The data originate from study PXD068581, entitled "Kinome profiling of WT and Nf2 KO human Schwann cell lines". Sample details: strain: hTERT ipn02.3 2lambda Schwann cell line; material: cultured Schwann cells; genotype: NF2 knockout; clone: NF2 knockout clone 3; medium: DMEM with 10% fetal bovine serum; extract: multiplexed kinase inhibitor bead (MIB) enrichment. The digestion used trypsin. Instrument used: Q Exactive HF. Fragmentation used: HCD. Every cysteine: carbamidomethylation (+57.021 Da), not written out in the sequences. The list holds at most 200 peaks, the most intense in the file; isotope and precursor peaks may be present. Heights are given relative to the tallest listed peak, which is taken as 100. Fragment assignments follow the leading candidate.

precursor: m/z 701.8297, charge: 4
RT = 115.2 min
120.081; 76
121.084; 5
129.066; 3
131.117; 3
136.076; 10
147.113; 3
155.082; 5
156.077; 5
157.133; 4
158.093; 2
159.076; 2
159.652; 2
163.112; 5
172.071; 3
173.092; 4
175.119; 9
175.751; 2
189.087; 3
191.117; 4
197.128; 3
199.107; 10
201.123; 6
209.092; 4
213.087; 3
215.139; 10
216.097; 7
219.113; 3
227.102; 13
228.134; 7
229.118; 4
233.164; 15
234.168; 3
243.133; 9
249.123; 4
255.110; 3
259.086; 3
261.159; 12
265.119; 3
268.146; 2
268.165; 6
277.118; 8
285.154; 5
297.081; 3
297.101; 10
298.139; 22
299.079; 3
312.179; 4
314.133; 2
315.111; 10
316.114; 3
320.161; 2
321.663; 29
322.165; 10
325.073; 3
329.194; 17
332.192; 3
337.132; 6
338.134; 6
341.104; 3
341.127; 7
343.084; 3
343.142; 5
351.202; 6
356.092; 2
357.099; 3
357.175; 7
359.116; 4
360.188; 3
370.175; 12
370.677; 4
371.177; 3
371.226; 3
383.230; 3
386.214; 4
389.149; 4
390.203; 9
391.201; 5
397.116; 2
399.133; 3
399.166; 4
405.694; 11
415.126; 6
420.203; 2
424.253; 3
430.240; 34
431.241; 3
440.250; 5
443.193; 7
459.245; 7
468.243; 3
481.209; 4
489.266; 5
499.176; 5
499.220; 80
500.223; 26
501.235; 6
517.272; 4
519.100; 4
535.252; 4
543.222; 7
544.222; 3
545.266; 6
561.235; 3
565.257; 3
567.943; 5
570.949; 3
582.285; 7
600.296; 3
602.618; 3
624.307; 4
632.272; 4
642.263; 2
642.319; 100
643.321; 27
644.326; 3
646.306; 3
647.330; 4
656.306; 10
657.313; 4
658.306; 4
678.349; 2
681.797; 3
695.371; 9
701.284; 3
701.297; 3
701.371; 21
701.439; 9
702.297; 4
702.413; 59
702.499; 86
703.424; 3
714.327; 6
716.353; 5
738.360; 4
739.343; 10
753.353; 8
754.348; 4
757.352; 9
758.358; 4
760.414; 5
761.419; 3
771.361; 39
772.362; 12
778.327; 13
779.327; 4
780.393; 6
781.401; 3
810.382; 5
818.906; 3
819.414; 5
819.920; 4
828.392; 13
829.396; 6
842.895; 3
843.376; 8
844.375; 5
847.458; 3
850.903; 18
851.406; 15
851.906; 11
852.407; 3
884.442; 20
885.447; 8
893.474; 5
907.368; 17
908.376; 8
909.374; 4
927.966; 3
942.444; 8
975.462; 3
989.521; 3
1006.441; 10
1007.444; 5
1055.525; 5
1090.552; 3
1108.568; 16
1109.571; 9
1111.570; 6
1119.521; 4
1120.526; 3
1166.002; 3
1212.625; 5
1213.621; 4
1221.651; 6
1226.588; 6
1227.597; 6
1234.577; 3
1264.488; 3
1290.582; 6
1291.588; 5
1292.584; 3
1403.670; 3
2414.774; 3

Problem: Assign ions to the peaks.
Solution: 175.119 (y1) | 312.179 (y2) | 459.245 (y3) | 778.327 (y6) | 907.368 (y7) | 1006.441 (y8) | 1119.521 (y9) | 1290.582 (y11) | 1403.670 (y12) | 535.252 (y14 3+) | 850.903 (y15 2+) | 389.149 (b3) | 543.222 (b5) | 656.306 (b6) | 757.352 (b7) | 828.392 (b8) | 975.462 (b9) | 158.093 (y1-NH3) | 657.313 (y5-CH4SO) | 714.327 (y6-CH4SO) | 843.376 (y7-CH4SO) | 942.444 (y8-CH4SO) | 1055.525 (y9-CH4SO) | 1226.588 (y11-CH4SO) | 818.906 (y15-CH4SO 2+) | 739.343 (b7-H2O) | 810.382 (b8-H2O) | 268.165 (internal PGL) | 285.154 (internal LGN) | 298.139 (internal PEA) | 320.161 (internal TAF) | 440.250 (internal PGLTA) | 468.243 (internal PEALG) | 582.285 (internal PEALGN) | 120.081 (imm(F)) | 121.084 (imm(F) iso1) | 544.222 (b5 iso1) | 758.358 (b7 iso1) | 779.327 (y6 iso1) | 819.414 (y15-CH4SO 2+ iso1) | 819.920 (y15-CH4SO 2+ iso2) | 829.396 (b8 iso1) | 844.375 (y7-CH4SO iso1) | 851.406 (y15 2+ iso1) | 851.906 (y15 2+ iso2) | 852.407 (y15 2+ iso3) | 908.376 (y7 iso1) | 909.374 (y7 iso2) | 1007.444 (y8 iso1) | 1120.526 (y9 iso1) | 1227.597 (y11-CH4SO iso1) | 1291.588 (y11 iso1) | 1292.584 (y11 iso2)

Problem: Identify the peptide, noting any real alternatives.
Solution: ICDPGLTAFEPEALGNLVEGM(+15.99)DFHR (0.99)
Likely co-fragmented peptide: FLEVQYLTGGLIEPDTPGR (3+), giving 261.159 (b2) | 329.194 (y3) | 390.203 (b3) | 430.240 (y4) | 489.266 (b4) | 545.266 (y5) | 642.319 (y6) | 771.361 (y7) | 780.393 (b6) | 884.442 (y8) | 893.474 (b7) | 1108.568 (b10) | 1111.570 (y11) | 1212.625 (y12) | 1221.651 (b11)